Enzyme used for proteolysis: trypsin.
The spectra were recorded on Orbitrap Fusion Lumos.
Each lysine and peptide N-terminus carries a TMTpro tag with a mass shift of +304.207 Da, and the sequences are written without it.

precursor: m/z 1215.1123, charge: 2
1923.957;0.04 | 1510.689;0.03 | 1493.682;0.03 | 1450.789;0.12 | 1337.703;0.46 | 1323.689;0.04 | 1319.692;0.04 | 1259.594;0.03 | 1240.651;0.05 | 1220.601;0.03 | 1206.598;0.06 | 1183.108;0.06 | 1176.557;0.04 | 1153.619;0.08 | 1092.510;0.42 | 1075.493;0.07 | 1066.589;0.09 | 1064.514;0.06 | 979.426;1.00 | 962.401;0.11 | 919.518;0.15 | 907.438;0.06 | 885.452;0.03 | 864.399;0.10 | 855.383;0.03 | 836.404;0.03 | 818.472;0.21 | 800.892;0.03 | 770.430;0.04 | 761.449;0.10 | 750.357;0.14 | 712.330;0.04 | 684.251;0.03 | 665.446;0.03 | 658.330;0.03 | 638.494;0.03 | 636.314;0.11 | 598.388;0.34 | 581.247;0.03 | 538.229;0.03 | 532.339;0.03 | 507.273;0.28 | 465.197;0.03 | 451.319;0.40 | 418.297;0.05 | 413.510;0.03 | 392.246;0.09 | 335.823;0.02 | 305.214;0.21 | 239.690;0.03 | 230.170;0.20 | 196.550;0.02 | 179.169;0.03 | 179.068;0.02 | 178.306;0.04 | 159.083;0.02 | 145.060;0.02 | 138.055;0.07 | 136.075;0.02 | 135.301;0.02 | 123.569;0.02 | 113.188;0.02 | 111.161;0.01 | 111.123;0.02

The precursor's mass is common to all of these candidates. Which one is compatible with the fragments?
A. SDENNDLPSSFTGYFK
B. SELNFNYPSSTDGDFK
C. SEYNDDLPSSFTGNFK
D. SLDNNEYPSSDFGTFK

Choose A, SDENNDLPSSFTGYFK. b and y ion matches: 18 for A, 5 for B, 3 for C and 3 for D.

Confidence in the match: 99%
Labelled peaks: 979.43 (b6); 1337.70 (y9); 1092.51 (b7); 451.32 (y1); 598.39 (y2); 507.27 (b2); 305.21 (cleaved tag); 818.47 (y4); 919.52 (y5); 750.36 (b4); 1450.79 (y10); 962.40 (b6-NH3); 636.31 (b3); 761.45 (y3); 864.40 (b5); 1066.59 (y6); 392.25 (b1); 1153.62 (y7); 1075.49 (b7-NH3); 1064.51 (a7); 1206.60 (precursor-NH3++); 1240.65 (y8); 1319.69 (y9-H2O); 836.40 (a5); 1510.69 (b11); 136.08 (imm(Y))